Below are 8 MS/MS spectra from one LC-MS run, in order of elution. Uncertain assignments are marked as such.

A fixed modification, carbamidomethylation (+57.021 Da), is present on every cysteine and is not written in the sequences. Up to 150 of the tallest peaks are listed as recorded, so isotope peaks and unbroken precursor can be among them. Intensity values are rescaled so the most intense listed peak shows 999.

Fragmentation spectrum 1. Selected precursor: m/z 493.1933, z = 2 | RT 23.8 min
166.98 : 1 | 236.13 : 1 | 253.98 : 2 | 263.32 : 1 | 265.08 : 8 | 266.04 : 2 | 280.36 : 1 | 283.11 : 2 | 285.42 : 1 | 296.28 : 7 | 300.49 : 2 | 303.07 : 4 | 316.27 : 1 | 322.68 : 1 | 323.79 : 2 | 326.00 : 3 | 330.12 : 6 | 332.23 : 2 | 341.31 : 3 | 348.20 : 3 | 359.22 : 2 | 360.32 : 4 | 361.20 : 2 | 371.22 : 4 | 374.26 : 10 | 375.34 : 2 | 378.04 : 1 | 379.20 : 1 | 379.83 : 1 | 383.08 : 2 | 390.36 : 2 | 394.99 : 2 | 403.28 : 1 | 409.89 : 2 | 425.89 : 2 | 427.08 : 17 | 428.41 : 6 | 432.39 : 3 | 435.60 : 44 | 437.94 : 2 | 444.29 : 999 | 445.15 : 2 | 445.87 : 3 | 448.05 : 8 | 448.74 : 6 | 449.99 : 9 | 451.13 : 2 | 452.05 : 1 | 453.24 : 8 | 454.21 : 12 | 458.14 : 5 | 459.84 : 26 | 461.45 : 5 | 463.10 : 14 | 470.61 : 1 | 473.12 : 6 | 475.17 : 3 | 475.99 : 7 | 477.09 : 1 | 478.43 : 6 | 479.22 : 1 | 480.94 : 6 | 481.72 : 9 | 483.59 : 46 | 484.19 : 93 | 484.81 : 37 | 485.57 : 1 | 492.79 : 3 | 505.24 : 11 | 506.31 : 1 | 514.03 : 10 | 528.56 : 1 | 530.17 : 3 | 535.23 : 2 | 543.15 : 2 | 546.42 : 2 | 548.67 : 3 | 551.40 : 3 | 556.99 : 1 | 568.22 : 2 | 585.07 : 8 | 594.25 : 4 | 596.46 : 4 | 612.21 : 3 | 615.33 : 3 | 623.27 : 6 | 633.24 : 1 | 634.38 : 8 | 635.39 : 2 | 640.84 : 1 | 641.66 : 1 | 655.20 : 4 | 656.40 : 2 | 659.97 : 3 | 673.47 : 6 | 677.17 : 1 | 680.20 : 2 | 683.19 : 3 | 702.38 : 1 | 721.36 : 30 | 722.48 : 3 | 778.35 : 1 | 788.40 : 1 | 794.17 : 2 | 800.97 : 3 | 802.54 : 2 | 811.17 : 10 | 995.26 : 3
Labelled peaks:
721.36 → y(6)
444.29 → prec-H3PO4++
484.19 → prec-H2O++
722.48 → y(6) isotope
Best candidate: S(ph)PSEMAQR (confidence 0.98)
Elemental formula: C35H61N12O17PS | Bonds covered: 1 of 7 | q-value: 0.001 | Source protein: PAS domain-containing serine/threonine-protein kinase (Pask, Q8CEE6) | Position in protein: 1347-1354

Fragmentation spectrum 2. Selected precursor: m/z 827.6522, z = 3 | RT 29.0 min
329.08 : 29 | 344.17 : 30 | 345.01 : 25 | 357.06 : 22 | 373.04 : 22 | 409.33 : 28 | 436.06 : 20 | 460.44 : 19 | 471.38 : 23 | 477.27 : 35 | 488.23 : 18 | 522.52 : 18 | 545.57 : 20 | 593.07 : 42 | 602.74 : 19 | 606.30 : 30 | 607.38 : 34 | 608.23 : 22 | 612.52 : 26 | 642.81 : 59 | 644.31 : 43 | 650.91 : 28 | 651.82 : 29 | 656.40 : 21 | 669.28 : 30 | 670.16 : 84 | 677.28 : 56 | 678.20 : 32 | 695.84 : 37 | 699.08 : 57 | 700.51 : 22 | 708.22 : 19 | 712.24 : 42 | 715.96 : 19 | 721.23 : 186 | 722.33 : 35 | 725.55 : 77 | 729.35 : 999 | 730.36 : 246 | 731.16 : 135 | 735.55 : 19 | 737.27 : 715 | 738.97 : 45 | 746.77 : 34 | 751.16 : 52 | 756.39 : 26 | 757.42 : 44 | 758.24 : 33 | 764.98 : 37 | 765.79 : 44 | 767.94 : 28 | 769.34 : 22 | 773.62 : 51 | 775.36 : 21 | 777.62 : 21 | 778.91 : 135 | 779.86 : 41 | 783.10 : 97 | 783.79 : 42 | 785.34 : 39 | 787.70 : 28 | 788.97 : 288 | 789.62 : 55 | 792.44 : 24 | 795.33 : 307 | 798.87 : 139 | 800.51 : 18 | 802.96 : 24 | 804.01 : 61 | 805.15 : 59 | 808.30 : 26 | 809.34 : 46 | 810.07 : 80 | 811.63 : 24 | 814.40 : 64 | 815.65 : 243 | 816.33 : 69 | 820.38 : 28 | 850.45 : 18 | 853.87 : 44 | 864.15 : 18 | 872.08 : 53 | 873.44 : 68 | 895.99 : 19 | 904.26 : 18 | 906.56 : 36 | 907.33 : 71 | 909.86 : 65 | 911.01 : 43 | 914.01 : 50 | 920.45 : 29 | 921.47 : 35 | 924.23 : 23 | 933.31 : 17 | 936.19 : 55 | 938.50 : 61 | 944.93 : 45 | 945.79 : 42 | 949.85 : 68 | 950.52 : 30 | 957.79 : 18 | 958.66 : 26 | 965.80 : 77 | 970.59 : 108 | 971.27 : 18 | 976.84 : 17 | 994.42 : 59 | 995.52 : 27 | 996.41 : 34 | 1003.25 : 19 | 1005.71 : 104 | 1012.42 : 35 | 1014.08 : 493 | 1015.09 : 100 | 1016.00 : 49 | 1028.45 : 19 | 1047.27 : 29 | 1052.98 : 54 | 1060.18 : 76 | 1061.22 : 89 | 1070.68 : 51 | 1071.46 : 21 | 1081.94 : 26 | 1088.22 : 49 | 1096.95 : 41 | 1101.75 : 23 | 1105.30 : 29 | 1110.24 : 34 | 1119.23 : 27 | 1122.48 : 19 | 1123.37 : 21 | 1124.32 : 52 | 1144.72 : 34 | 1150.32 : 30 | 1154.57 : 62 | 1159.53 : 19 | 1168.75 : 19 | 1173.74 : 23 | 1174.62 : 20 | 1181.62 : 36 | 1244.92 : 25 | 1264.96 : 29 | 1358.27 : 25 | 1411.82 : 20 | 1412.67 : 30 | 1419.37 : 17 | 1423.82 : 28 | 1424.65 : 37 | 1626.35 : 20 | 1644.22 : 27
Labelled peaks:
477.27 → y(4)
721.23 → y(6) +DE
820.38 → y(7) +V
907.33 → y(8) +S
994.42 → y(9) +S
970.59 → y(17)++
1014.08 → y(18)++ +S
757.42 → b(7)
1005.71 → y(18)-NH3++
756.39 → b(8)-H3PO4
738.97 → b(14)-H3PO4++
778.91 → b(14)-H2O++
729.35 → a(7)
795.33 → prec-H3PO4+++
722.33 → y(6) isotope
995.52 → y(9) isotope
Best candidate: S(ph)SSLSNTPHAS(ph)EESSVDEDQSK (confidence 0.30) or SS(ph)SLSNTPHAS(ph)EESSVDEDQSK (confidence 0.30) or SSS(ph)LSNTPHAS(ph)EESSVDEDQSK (confidence 0.15) or another sequence or form (confidence 0.25)

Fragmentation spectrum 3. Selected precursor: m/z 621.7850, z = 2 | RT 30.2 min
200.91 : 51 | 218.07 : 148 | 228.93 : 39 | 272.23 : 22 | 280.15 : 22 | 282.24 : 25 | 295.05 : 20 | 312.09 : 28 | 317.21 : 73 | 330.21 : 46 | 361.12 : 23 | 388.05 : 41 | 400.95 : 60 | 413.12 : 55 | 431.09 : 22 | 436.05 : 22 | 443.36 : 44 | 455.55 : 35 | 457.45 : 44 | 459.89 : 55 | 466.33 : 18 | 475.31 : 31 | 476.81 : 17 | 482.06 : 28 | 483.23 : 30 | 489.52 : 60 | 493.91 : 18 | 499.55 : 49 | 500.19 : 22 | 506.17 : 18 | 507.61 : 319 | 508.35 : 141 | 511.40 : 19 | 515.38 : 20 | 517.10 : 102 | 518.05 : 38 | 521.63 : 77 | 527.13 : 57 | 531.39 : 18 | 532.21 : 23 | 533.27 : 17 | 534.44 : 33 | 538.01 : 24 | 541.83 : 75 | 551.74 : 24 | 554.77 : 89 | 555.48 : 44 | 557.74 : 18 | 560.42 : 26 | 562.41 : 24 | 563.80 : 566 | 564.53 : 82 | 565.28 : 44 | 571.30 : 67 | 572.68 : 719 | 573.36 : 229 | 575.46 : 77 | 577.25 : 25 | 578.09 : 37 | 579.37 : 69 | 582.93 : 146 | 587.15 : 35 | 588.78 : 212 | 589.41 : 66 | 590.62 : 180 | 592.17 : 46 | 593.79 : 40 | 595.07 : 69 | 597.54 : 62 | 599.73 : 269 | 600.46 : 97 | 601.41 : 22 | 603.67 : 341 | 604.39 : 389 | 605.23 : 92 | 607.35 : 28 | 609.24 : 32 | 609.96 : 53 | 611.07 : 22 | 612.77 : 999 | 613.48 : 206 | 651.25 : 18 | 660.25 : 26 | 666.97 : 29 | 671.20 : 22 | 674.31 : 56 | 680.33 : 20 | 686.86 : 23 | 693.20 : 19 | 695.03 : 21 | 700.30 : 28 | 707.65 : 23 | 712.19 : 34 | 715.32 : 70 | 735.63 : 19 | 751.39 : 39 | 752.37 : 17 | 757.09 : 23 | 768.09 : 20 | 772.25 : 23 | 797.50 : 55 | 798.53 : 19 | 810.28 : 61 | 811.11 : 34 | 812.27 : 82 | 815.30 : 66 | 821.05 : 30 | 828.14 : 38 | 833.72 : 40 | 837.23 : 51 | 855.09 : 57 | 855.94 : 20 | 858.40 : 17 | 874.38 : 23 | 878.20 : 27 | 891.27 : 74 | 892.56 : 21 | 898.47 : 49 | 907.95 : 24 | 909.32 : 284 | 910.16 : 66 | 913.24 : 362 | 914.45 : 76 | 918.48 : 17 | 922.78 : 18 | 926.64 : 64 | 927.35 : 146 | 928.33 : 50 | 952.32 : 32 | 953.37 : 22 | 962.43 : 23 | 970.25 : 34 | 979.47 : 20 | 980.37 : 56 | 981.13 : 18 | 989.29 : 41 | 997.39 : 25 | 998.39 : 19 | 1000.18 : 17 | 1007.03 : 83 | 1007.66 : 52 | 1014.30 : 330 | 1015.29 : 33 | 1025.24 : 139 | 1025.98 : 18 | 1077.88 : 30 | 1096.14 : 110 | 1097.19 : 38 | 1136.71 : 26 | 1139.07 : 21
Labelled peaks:
218.07 → y(2) +AK
388.05 → y(4) +AV
517.10 → y(5) +E
812.27 → y(7) +S(ph)Q
913.24 → y(8) +T
1014.30 → y(9) +T
507.61 → y(9)++
564.53 → y(10)++ +L
228.93 → b(2) +DL
431.09 → b(4) +TT
855.09 → b(7) +S(ph)QE
1025.24 → b(9) +AV
815.30 → y(8)-H3PO4
312.09 → b(3)-H2O
413.12 → b(4)-H2O
757.09 → b(7)-H3PO4
837.23 → b(7)-H2O
828.14 → b(8)-H3PO4
927.35 → b(9)-H3PO4
998.39 → b(10)-H3PO4
572.68 → prec-H3PO4++
612.77 → prec-H2O++
518.05 → y(5) isotope
855.94 → b(7) isotope
928.33 → b(9)-H3PO4 isotope
1015.29 → y(9) isotope
Best candidate: DLTTS(ph)QEAVAK (confidence 0.90) or DLTT(ph)SQEAVAK (confidence 0.05)
Elemental formula: C48H84N13O23P | Bonds covered: 7 of 10 | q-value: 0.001 | Source protein: TBC1 domain family member 31 (Tbc1d31, Q6NXY1) | Position in protein: 834-844

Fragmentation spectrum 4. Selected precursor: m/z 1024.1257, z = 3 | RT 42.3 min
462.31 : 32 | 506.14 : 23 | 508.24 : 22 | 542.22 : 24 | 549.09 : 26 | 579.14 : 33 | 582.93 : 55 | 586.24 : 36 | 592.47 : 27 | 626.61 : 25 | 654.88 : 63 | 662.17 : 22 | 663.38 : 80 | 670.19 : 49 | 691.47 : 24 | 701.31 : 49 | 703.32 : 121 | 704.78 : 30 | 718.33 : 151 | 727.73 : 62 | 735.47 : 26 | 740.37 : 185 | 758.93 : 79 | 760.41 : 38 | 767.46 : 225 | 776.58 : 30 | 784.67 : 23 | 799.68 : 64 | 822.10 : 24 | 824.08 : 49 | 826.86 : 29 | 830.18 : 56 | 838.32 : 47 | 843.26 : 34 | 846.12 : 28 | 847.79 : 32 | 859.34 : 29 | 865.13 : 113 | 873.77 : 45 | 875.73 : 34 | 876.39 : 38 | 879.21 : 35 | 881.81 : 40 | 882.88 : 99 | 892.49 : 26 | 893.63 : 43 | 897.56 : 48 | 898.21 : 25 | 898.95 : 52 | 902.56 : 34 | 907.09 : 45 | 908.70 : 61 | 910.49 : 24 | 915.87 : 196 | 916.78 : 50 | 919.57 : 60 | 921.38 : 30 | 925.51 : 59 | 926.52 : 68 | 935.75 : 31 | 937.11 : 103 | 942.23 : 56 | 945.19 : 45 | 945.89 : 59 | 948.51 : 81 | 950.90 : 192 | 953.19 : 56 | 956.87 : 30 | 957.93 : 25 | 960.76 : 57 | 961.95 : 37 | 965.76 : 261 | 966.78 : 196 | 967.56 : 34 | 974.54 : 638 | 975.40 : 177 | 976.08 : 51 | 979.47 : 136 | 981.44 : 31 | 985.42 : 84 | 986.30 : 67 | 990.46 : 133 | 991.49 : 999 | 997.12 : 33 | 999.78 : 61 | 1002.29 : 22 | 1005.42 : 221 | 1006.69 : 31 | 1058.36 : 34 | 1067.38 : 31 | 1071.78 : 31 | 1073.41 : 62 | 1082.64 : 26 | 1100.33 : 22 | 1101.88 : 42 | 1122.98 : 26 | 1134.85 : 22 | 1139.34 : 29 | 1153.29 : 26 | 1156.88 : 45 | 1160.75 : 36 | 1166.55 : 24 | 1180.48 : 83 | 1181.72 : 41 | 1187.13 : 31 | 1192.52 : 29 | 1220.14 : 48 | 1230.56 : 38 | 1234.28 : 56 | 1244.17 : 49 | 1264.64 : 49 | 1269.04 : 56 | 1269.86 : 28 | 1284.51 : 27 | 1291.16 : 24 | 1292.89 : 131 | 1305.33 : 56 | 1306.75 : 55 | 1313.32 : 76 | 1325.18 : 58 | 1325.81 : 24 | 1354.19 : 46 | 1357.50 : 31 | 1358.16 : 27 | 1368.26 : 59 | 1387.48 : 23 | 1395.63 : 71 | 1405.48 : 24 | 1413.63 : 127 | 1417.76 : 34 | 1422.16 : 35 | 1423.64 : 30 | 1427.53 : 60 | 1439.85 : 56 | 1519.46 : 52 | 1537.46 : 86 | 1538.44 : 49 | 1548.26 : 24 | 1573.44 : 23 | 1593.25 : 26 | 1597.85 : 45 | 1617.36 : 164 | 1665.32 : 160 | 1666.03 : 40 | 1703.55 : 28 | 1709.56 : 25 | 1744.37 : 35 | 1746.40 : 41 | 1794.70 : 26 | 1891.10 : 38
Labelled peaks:
462.31 → y(4)
740.37 → y(6) +PT(ph)
1180.48 → y(10)
703.32 → y(12)++ +PQ
767.46 → y(13)++ +Q
915.87 → y(16)++ +PSI
1292.89 → y(23)++
948.51 → y(25)+++ +EE
974.54 → b(9)
1073.41 → b(10) +V
1537.46 → b(14)
718.33 → y(13)-H3PO4++
950.90 → y(17)-H3PO4++
990.46 → y(17)-H2O++
937.11 → b(17)-H2O++
985.42 → y(9)-H3PO4 or b(18)-H2O++
991.49 → prec-H3PO4+++
975.40 → b(9) isotope
1538.44 → b(14) isotope
Best candidate: NLEEGGSMRVS(ph)PSIQPQPQSQPT(ph)SLSR (confidence 0.35) or NLEEGGSMRVS(ph)PSIQPQPQSQPTSLS(ph)R (confidence 0.30) or NLEEGGSMRVS(ph)PSIQPQPQSQPTS(ph)LSR (confidence 0.25) or NLEEGGSMRVS(ph)PSIQPQPQS(ph)QPTSLSR (confidence 0.05)
Source protein: Tensin-1 (Tns1, E9Q0S6) | Position in protein: 144-170

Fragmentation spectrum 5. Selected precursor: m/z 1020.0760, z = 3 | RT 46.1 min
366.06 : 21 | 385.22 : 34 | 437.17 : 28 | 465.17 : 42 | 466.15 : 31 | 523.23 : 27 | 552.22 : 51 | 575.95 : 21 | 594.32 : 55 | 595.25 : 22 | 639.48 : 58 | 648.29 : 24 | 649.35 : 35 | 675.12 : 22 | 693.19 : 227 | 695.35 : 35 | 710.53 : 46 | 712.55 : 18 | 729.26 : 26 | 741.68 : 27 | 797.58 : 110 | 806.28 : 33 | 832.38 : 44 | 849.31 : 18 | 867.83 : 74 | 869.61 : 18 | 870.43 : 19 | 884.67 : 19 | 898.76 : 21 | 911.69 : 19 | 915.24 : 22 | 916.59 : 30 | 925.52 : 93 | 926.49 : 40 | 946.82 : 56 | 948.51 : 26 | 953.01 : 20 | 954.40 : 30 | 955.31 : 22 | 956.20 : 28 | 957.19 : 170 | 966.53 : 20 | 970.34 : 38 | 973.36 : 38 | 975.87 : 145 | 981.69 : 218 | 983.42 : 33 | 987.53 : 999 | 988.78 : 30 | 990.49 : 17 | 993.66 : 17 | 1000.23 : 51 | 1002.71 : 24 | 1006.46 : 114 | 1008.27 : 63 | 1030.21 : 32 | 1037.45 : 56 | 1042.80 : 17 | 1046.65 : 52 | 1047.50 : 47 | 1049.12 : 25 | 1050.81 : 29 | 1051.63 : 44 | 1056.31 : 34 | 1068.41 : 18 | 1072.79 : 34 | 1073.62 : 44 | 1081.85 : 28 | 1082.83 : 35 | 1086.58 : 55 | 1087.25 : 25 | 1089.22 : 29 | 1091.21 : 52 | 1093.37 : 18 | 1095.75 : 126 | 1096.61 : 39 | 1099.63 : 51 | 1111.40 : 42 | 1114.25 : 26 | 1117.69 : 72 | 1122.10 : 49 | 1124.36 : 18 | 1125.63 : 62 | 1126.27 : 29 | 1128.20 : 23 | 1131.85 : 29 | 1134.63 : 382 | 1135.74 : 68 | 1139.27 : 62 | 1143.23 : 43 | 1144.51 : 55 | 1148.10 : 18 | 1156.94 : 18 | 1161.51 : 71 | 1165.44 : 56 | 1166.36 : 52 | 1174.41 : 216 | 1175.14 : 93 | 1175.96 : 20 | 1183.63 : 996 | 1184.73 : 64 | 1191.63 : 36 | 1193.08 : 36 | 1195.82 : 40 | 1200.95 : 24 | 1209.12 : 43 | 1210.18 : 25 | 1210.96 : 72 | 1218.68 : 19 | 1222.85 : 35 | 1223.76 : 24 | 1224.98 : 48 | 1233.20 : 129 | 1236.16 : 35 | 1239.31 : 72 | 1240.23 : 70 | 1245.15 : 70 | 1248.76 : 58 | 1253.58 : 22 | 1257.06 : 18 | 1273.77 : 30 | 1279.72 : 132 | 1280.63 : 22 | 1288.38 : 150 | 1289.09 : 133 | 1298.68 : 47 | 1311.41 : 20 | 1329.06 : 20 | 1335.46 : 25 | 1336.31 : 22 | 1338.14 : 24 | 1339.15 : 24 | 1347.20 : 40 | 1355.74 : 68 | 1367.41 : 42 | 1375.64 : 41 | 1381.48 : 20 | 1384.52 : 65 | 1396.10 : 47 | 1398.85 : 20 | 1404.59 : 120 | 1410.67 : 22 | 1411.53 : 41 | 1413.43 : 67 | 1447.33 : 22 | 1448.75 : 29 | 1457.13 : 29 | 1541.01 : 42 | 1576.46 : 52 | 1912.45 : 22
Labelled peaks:
385.22 → y(3) +PLR
552.22 → y(4) +S(ph)
1037.45 → y(8)
1411.53 → y(12)
1006.46 → y(18)++
1183.63 → y(22)++
1233.20 → y(23)++ +V
1404.59 → y(26)++ +DVE
366.06 → b(3) +YSD
465.17 → b(4) +V
594.32 → b(5) +E
693.19 → b(6) +V
948.51 → b(9) +PAS
925.52 → b(18)++
1111.40 → y(10)-H3PO4
1384.52 → y(13)-H3PO4
957.19 → y(18)-H3PO4++
1134.63 → y(22)-H3PO4++ or y(21)++
1174.41 → b(23)++ or y(22)-H2O++
1288.38 → b(25)-H3PO4++ or y(24)-H2O++
987.53 → prec-H3PO4+++
595.25 → b(5) isotope
Best candidate: YSDVEVPASVTGHSFASDGDS(ph)GTCS(ph)PLR (confidence 0.75) or YSDVEVPASVTGHSFASDGDSGT(ph)CS(ph)PLR (confidence 0.20)
Source protein: Alpha-adducin (Add1, Q9QYC0) | Position in protein: 407-434

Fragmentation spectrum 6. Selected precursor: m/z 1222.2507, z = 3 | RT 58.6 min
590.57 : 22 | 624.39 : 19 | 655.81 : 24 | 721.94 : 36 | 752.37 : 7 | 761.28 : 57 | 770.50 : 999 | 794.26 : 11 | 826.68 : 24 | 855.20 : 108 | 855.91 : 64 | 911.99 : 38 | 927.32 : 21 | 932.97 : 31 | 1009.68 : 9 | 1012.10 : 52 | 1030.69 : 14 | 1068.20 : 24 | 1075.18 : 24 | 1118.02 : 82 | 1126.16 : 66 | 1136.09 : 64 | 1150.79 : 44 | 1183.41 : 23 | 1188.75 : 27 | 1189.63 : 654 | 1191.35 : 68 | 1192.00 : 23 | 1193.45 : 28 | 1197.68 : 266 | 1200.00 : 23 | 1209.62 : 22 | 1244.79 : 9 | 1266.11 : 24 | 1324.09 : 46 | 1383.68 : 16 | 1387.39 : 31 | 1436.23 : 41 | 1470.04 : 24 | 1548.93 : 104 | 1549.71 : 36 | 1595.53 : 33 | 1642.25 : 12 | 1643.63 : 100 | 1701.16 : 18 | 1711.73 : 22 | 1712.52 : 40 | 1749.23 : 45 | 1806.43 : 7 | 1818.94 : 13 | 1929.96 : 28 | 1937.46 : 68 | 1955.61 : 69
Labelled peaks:
721.94 → y(14)++
770.50 → y(15)++ +P
855.20 → y(17)++ +GL
911.99 → y(18)++ +I
1012.10 → y(20)++ +SL
1126.16 → y(22)++ +DL
1324.09 → y(26)++
1436.23 → y(28)++ +GS(ph)
1548.93 → y(30)++ +PE
1188.75 → y(34)+++
794.26 → b(7)
1387.39 → y(28)-H3PO4++
1711.73 → b(16)-H2O
1189.63 → prec-H3PO4+++
Best candidate: TITAT(ph)PEGS(ph)PEAVDLSLIGLPPPMSQRPGSASATR (confidence 0.45) or T(ph)ITATPEGS(ph)PEAVDLSLIGLPPPMSQRPGSASATR (confidence 0.25) or TIT(ph)ATPEGS(ph)PEAVDLSLIGLPPPMSQRPGSASATR (confidence 0.20)
Source protein: Centrosomal protein of 131 kDa (Cep131, Q62036) | Position in protein: 6-40

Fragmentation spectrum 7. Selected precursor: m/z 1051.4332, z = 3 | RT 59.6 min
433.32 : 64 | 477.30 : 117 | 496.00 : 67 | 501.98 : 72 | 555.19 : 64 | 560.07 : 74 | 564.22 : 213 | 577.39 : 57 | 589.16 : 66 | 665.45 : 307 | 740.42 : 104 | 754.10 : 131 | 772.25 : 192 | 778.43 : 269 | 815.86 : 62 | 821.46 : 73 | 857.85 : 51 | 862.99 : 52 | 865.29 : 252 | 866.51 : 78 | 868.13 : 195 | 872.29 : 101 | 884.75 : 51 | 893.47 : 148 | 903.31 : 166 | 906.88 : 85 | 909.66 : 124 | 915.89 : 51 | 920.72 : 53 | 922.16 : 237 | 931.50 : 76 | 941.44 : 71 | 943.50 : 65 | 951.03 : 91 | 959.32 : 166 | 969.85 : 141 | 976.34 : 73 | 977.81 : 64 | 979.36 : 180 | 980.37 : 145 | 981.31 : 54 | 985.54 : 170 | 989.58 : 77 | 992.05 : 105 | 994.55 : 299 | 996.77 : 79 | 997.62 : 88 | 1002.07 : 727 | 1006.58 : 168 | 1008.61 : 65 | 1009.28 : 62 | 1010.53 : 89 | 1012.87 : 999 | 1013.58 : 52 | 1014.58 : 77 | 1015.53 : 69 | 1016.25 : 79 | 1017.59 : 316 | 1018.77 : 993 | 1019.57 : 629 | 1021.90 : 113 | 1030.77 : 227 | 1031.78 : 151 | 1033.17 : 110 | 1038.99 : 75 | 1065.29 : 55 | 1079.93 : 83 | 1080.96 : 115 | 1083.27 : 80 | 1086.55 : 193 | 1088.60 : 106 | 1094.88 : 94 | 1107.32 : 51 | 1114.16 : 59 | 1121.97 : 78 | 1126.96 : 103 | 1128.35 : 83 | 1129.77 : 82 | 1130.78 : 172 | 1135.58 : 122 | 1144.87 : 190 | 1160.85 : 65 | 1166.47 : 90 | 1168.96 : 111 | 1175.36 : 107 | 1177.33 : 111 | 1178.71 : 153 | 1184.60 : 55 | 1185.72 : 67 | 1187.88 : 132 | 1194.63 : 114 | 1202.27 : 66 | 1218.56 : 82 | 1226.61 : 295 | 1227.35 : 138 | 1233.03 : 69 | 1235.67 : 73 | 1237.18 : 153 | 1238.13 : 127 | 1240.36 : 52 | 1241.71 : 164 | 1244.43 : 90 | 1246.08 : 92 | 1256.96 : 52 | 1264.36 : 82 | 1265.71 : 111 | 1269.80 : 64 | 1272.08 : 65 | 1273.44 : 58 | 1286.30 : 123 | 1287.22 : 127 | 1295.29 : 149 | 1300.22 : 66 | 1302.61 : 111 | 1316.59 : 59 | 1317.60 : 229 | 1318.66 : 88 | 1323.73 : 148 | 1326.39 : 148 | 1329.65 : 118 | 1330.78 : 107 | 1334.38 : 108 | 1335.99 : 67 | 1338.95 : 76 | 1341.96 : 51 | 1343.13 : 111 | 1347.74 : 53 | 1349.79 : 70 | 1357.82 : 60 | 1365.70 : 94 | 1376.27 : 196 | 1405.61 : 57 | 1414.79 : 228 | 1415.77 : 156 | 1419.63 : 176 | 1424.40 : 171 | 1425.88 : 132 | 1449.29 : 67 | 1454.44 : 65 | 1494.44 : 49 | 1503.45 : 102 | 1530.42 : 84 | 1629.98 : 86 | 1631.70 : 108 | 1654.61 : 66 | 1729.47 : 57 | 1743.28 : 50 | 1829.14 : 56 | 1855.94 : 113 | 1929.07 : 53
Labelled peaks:
477.30 → y(4)
665.45 → y(6) +TS
778.43 → y(7) +L
994.55 → y(9) +ES
1194.63 → y(11) +SL
915.89 → b(16)++
1079.93 → b(19)++ +QSL
1187.88 → b(21)++ +ES
1244.43 → b(22)++ +L
1295.29 → b(23)++ +T
1086.55 → y(20)-H3PO4++
1237.18 → y(23)-H3PO4++
555.19 → b(6)-H3PO4
1317.60 → b(13)-H3PO4
1631.70 → b(15)-H3PO4
906.88 → b(16)-H2O++
1246.08 → b(23)-H3PO4++
1414.79 → b(26)-H2O++
564.22 → y(5) or b(5)-H2O
1135.58 → y(20)++ or b(20)-H2O++
1286.30 → y(23)++ or b(23)-H2O++
1018.77 → prec-H3PO4+++
1318.66 → b(13)-H3PO4 isotope
Best candidate: VS(ph)ESVADDSSSRDS(ph)FTQSLESLTSGLCK (confidence 0.15) or VS(ph)ESVADDSSS(ph)RDSFTQSLESLTSGLCK (confidence 0.10) or VSES(ph)VADDSSSRDS(ph)FTQSLESLTSGLCK (confidence 0.10) or VSES(ph)VADDSSS(ph)RDSFTQSLESLTSGLCK (confidence 0.05) or another sequence or form (confidence 0.60)

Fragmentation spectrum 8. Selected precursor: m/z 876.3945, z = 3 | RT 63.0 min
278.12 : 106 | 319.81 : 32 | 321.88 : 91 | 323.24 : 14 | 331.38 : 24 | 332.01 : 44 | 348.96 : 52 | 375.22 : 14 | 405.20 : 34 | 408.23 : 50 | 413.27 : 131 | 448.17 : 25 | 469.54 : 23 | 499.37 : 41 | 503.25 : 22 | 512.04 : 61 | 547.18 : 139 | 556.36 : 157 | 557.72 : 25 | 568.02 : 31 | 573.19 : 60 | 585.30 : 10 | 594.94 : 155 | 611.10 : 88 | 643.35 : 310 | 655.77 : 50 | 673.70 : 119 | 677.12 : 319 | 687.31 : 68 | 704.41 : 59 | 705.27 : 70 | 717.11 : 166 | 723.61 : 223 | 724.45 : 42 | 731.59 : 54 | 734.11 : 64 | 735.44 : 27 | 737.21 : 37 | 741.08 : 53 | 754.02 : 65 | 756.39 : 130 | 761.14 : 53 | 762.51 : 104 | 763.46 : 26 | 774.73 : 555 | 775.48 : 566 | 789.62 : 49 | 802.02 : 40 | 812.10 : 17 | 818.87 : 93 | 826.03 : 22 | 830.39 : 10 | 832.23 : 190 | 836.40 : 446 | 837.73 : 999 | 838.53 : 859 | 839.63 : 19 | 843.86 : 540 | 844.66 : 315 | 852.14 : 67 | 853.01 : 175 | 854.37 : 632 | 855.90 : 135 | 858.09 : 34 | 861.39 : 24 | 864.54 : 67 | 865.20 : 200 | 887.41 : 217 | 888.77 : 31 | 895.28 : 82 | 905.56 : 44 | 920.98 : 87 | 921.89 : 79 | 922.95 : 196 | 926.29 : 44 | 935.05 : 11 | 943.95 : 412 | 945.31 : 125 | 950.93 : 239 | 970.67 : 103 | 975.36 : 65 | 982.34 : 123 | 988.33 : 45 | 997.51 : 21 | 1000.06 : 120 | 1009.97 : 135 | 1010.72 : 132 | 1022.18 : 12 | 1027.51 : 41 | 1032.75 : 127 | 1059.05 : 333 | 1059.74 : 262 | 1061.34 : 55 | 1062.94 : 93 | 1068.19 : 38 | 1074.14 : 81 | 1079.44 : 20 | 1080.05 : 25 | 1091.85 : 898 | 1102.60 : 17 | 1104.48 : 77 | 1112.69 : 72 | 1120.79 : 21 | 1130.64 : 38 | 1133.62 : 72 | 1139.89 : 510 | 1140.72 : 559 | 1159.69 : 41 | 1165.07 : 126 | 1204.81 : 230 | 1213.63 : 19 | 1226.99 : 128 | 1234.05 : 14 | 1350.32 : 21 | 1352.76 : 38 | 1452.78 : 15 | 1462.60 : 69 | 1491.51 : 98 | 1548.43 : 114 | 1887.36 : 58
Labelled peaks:
556.36 → y(4)
643.35 → y(5) +S
756.39 → y(6) +L
1548.43 → y(12)
774.73 → y(12)++
1139.89 → y(18)++
348.96 → b(3) +NSF
512.04 → b(4) +Y
854.37 → b(7) +TQL
1079.44 → b(9) +PK
853.01 → b(14)++
1080.05 → b(18)++
1226.99 → b(20)++ +FF
413.27 → y(7)-H3PO4++
988.33 → y(8)-H3PO4
895.28 → y(15)-H3PO4++
1204.81 → y(19)-H2O++
332.01 → b(3)-NH3
836.40 → b(7)-H2O
762.51 → b(13)-H2O++
1104.48 → b(19)-H3PO4++
887.41 → y(14)++ or b(15)-H3PO4++
943.95 → y(15)++ or b(16)-H3PO4++
843.86 → prec-H3PO4+++
Best candidate: NSFYTQLPKPPS(ph)TYS(ph)LSSFFR (confidence 0.70) or NSFYTQLPKPPST(ph)YS(ph)LSSFFR (confidence 0.15) or NSFYTQLPKPPSTY(ph)S(ph)LSSFFR (confidence 0.05)
Source protein: Spermatogenesis-defective protein 39 homolog (Vipas39, Q8BGQ1) | Position in protein: 92-112

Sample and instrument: Species of origin: Mus musculus. The proteins were cleaved with trypsin. Instrument: LTQ Orbitrap (fragmentation by CID). Fragment tolerance: 0.5 m/z.